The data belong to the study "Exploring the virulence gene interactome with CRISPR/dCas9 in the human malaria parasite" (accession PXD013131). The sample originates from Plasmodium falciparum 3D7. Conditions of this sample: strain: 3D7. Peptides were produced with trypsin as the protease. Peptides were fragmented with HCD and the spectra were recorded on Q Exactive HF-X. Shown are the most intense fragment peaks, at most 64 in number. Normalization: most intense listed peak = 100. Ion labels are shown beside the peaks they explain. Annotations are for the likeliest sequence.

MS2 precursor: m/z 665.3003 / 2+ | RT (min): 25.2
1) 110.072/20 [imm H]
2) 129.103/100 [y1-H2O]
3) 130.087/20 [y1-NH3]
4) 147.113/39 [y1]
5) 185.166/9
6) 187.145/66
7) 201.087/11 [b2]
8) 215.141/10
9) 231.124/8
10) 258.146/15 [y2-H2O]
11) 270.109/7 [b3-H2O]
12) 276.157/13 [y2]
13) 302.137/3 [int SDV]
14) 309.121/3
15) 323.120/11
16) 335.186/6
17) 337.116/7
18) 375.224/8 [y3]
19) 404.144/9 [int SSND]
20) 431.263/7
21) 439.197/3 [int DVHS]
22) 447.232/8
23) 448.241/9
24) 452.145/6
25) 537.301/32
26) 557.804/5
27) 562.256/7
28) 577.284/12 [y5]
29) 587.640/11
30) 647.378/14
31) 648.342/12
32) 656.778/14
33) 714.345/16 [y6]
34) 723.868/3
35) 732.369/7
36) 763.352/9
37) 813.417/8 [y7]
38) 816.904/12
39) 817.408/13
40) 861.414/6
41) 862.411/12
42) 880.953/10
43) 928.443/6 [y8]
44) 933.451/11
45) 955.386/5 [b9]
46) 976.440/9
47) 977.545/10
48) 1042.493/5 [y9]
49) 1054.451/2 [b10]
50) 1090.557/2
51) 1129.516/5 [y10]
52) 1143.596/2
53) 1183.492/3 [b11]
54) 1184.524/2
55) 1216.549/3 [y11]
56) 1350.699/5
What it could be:
* (ac)-ASSNDVHSDVEK: 99%
Modified residues: acetylation on the N-terminus
Molecular formula: C53H84N16O24
Mass error: +1.2 ppm
Cleavages seen: 10 of 11
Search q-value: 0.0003
Protein match: Haloacid dehalogenase-like hydrolase, putative (PF3D7_1226300, Q8I5F4)
Protein positions: 2-13
Taxon: Plasmodium falciparum
Precursor neutral mass: 1328.586 Da